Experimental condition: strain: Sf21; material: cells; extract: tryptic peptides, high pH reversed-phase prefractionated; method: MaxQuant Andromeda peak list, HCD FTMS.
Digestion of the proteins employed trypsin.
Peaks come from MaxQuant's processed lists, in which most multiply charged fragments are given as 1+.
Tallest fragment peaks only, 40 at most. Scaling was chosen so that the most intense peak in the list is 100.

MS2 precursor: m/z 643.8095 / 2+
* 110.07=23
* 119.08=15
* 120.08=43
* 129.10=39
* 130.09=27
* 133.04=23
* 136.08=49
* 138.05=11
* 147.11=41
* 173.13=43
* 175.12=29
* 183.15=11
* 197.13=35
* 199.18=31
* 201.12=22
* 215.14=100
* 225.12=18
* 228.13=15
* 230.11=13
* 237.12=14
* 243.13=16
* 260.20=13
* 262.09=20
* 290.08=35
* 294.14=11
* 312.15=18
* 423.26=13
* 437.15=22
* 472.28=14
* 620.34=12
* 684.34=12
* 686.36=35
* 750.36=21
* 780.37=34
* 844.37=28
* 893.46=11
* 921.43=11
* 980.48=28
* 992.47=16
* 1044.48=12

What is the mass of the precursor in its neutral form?
1285.604 Da [(m/z − 1.00728) × 2].

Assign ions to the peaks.
147.11 → y1 +K
260.20 → y2 +L
423.26 → y3 +Y
684.34 → y5 +NM(ox)
844.37 → y6 +C(cam)
1044.48 → y8 +SL
243.13 → b2 +EL
129.10 → y1-H2O
130.09 → y1-NH3
620.34 → y5-CH4SO
780.37 → y6-CH4SO
893.46 → y7-CH4SO
980.48 → y8-CH4SO
225.12 → b2-H2O
312.15 → b3-H2O
215.14 → a2
133.04 → imm. C(cam)
136.08 → imm. Y

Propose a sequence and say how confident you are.
1. ELSLC(cam)NM(ox)YLK	99%

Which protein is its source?
Geranylgeranyl transferase type-2 subunit alpha (SFRICE_003223, A0A2H1VLJ4, Spodoptera frugiperda), residues 129 to 138 (not unique: other genes encoding it, 1).